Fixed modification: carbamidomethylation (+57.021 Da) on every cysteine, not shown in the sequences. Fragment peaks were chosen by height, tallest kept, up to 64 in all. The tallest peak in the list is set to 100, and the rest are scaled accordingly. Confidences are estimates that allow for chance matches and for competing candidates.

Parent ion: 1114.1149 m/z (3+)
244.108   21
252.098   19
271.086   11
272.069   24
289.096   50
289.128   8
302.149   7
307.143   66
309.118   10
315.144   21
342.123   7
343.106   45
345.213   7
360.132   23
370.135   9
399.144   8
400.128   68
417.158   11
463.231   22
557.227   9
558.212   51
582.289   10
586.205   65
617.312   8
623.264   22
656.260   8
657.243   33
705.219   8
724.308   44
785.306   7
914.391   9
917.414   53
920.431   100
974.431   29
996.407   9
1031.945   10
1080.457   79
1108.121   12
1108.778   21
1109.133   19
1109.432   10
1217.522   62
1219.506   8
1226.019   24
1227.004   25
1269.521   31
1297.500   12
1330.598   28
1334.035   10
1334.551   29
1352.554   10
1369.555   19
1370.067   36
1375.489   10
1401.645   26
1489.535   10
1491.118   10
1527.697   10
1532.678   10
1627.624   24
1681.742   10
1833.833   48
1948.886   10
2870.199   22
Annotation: 307.143 y2, 463.231 y4, 623.264 y5, 724.308 y6, 920.431 y8, 1080.457 y9, 1217.522 y10, 1330.598 y11, 1401.645 y12, 1532.678 y13, 1833.833 y16, 917.414 y16^2, 974.431 y17^2, 1031.945 y18^2, 1226.019 y22^2, 1269.521 y23^2, 1334.035 y24^2, 1369.555 y25^2, 1491.118 y27^2, 289.096 b2, 360.132 b3, 417.158 b4, 271.086 b2-18, 272.069 b2-17, 342.123 b3-18, 343.106 b3-17, 399.144 b4-18, 400.128 b4-17, 586.205 b5-17, 656.260 b6-18, 657.243 b6-17, 785.306 b7-18, 1375.489 b13-18, 1489.535 b14-18, 1108.121 precursor-18^3, 244.108 int. GW, 302.149 int. PGF, 315.144 int. AGW, 617.312 int. PGFMAL, 1370.067 y25^2 isotope
First choice: QCAGWAESGGCNDNPGFMALHCPVTCGVCK
Reliability: fairly confident, 90%
Calculated mass: 3339.3447 Da
Precursor error: -6.5 ppm
Share of listed intensity explained: 77%
Cleavages seen: 20 of 29
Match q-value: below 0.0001
Residues whose order the peaks leave open: Q1-C2, G9-N12, P15-F17, P23-V24, G27-V28, C29-K30

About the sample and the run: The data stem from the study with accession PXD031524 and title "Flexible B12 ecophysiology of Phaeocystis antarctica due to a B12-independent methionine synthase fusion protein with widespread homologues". organism=Phaeocystis antarctica. Tryptic digests of culture proteins; trap and C18 reverse-phase nano-LC (140 min gradient) on a Q Exactive Orbitrap, data-dependent top-10 MS2, label-free. Peptides were produced with trypsin as the protease. These spectra were measured on Q Exactive.